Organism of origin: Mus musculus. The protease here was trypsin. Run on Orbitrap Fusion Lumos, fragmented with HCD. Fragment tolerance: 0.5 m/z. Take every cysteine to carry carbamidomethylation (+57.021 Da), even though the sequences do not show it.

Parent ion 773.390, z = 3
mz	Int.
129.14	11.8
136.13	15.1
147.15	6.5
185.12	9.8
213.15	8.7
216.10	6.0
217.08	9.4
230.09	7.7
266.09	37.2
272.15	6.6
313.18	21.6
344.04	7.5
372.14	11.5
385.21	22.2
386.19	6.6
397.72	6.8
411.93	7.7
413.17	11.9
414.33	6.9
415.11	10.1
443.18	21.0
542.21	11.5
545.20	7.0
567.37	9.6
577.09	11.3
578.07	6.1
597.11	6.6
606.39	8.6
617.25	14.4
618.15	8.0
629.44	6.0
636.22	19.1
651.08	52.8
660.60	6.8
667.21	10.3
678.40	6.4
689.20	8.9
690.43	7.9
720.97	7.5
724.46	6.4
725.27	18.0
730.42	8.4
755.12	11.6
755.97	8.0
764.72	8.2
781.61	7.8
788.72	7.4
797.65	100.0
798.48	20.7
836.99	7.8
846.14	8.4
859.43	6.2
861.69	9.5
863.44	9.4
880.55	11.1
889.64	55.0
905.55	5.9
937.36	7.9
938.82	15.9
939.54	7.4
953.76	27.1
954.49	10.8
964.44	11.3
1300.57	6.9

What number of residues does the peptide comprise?
20 residues long.

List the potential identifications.
(pyro)-QGPFPSKPPVPDNDEIWKQR
Est. probability: 0.99

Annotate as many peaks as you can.
216.10 y3(2+); 617.25 y4; 859.43 y6; 1300.57 y10; 651.08 y10(2+); 797.65 y13(2+); 861.69 y14(2+); 953.76 y16(2+); 636.22 y16(3+); 266.09 b3; 413.17 b4; 597.11 b6; 725.27 b7; 411.93 b8(2+); 385.21 a4; 730.42 y5 or b14(2+)

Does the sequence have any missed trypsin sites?
1 skipped, after K18.

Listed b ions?
b3, b4, b6, b7 and b8.